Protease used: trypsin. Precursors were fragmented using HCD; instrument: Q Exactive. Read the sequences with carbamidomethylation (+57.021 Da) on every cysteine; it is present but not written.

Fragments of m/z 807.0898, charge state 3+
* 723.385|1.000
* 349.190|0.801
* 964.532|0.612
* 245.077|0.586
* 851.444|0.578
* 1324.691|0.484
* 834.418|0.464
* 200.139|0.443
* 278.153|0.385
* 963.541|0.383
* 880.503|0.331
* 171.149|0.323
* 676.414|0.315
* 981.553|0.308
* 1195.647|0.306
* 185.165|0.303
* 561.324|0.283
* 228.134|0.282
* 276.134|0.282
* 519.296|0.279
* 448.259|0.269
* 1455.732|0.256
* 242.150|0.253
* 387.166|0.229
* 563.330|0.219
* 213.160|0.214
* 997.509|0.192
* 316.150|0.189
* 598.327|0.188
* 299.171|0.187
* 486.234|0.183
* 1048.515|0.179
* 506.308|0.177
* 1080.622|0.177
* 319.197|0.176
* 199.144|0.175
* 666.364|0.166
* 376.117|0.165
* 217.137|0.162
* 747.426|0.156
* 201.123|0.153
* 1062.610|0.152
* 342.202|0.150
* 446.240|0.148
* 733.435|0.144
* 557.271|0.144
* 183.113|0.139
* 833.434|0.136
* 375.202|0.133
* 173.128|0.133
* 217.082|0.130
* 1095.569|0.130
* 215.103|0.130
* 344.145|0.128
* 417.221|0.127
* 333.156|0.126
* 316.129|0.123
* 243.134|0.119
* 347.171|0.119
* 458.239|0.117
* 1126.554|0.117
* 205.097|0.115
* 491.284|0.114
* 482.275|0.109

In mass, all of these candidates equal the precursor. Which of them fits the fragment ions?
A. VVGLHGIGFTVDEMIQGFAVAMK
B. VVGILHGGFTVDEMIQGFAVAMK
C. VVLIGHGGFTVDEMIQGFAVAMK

VVGLHGIGFTVDEMIQGFAVAMK, labeled A. Matched b and y fragment ions: 22 for A, 20 for B and 20 for C.

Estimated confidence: 99%
Annotated peaks:
y7: 723.385
y3: 349.190
y9: 964.532
int. DE: 245.077
y8: 851.444
b13: 1324.691
y8-NH3: 834.418
y2: 278.153
b10-H2O: 963.541
b9: 880.503
a2: 171.149
b7: 676.414
b10: 981.553
b12: 1195.647
int. GIG: 228.134
int. GFA: 276.134
y5: 519.296
y4: 448.259
b14: 1455.732
int. IQ: 242.150
b6: 563.330
int. TVD: 316.150
b12 2+: 598.327
int. IQG: 299.171
b5: 506.308
b11: 1080.622
b2: 199.144
y6: 666.364
int. DEM: 376.117
int. TV: 201.123
b11-H2O: 1062.610
int. IQGF: 446.240
b8: 733.435
int. TV-H2O: 183.113
int. GIGF: 375.202
int. TV-CO: 173.128
int. DE-CO: 217.082
y10: 1095.569
int. VD: 215.103
int. VDE: 344.145
int. QGF: 333.156
int. GF: 205.097
b10 2+: 491.284
b10-H2O 2+: 482.275